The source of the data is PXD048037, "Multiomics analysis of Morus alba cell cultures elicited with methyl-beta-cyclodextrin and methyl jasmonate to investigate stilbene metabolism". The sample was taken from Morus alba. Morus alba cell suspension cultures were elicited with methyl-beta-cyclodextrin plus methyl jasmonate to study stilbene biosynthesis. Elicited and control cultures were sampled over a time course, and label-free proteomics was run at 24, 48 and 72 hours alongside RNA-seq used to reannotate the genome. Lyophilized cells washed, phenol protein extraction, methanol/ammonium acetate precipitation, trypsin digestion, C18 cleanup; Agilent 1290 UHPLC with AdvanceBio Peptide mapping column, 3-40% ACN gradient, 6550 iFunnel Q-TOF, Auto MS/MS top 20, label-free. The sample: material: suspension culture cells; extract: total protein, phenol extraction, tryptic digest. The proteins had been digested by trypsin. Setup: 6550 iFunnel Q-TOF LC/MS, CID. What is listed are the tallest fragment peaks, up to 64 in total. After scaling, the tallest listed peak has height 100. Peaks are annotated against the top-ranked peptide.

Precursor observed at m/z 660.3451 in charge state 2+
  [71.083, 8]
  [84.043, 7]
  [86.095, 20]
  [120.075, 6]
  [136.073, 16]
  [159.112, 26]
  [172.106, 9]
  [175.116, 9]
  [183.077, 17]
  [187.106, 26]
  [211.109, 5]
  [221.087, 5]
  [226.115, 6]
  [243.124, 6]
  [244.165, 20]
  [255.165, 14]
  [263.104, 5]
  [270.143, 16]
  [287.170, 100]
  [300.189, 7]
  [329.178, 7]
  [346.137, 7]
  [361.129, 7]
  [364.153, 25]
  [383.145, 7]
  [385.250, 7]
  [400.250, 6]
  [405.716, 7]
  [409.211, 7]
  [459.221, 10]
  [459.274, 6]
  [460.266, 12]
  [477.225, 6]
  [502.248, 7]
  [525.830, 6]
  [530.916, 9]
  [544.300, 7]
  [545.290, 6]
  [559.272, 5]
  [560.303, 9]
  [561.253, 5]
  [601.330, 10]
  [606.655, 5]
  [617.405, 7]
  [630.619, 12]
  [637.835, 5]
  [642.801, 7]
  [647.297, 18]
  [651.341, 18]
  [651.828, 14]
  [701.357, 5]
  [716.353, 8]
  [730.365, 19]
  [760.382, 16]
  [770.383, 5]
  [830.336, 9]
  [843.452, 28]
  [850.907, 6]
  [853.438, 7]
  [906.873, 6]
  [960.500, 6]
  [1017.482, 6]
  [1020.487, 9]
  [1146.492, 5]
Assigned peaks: y1+ at 175.116; y3+ at 385.250; y5+ at 601.330; y6+ at 730.365; y7+ at 843.452; y9++ at 560.303; b3+ at 364.153; b4+ at 477.225; b2-H2O+ at 183.077; b3-H2O+ at 346.137; b4-H2O+ at 459.221; b6-H2O+ at 701.357; precursor-H2O++ at 651.341; precursor-NH3++ at 651.828; immonium E-H2O at 84.043; immonium L/I at 86.095; immonium Y at 136.073
Interpretation: EAYLIETDPLR (prob. 99%)
Modified residues: none; Formula: C59H94N14O20; Matched intensity: 31%; Measured neutral mass: 1318.676 Da; Residues the ladder does not order: E1-A2, T7-D8, P9-L10